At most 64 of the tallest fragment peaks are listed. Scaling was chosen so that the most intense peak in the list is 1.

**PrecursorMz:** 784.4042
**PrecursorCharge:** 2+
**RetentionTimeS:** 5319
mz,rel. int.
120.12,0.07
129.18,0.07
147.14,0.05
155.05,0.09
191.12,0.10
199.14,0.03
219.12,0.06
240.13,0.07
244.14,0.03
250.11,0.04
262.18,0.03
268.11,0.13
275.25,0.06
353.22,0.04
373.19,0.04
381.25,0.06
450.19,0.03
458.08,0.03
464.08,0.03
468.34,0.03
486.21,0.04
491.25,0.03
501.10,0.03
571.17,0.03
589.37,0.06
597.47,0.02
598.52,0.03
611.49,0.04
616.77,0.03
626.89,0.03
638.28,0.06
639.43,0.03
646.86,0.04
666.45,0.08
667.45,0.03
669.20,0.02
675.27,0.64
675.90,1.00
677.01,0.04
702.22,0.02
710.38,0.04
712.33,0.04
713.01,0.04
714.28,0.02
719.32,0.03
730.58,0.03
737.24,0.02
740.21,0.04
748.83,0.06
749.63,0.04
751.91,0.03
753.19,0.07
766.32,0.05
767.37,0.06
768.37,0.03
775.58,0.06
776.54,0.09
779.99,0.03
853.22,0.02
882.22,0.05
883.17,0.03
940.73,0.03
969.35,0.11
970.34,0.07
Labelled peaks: 147.14: y1 +K, 275.25: y2 +K, 491.25: y4 +SE, 638.28: y5 +F, 753.19: y6 +D, 969.35: y8 +SE, 675.27: y12++, 219.12: b2 +AF, 373.19: b4 +PG, 486.21: b5 +I, 666.45: y12-H2O++, 468.34: b5-H2O, 191.12: a2, 120.12: immonium F, 639.43: y5 isotope, 970.34: y8 isotope
Top candidate: AFPGIISEDFSEKK
Assignment confidence: 99%
Next best: none in contention
Order not fixed by the main ion series: A1-F2, P3-G4, S7-E8, S11-E12

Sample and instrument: Digestion of the proteins employed trypsin. Note that fragmentation was by HCD. MS2 resolution: low (0.5 m/z tolerance).